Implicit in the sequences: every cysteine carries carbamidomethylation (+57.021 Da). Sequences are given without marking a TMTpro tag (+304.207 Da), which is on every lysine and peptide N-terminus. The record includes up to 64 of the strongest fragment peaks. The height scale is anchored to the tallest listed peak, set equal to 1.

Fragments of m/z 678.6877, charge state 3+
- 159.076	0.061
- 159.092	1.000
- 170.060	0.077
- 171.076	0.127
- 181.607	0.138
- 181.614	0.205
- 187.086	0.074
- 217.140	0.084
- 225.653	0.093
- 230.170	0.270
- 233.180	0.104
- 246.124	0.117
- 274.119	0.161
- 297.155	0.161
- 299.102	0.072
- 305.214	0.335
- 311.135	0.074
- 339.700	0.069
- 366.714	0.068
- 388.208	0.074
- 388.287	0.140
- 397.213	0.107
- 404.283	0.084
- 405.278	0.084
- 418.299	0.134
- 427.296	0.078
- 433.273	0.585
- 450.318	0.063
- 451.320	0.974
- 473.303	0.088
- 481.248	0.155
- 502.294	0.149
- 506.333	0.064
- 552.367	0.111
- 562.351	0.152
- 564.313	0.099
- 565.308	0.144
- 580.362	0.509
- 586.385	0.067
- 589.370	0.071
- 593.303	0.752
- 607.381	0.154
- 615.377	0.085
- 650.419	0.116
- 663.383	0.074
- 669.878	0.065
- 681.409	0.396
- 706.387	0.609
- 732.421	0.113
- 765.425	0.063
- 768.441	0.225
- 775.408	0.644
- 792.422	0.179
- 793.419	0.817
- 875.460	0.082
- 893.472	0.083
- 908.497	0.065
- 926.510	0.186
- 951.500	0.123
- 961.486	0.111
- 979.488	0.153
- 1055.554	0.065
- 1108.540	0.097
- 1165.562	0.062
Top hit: QCISWEGTSTEK 0.99
Modified residues: only the fixed ones; Molecular formula: C75[13C]14H142N18[15N]4O29S; Calculated monoisotopic mass: 2033.0385 Da; Error: +1.4 ppm; Intensity explained: 65%; Cleavages seen: 11 of 11; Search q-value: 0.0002; Species: Homo sapiens; Order not fixed by the main ion series: none
Peaks accounted for:
159.092,immonium W
451.320,y1+
793.419,b4+
593.303,b2+
775.408,b4-H2O+
706.387,b3+
433.273,b1+
580.362,y2+
681.409,y3+
305.214,cleaved tag
768.441,y4+
926.510,y6+
274.119,int(SW)
562.351,y2-H2O+
565.308,a2+
246.124,int(SW-CO)
961.486,b5-H2O+
1108.540,b6+
405.278,a1+
908.497,y6-H2O+
1055.554,y7+
765.425,a4+
1165.562,b7+
159.076,int(GT)

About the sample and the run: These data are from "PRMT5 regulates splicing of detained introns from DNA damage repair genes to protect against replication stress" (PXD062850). Sampled organism(s): Homo sapiens. The sample: material: Merkel cell carcinoma cells. Digestion protease: trypsin. Which instrument and fragmentation? Orbitrap Eclipse and HCD.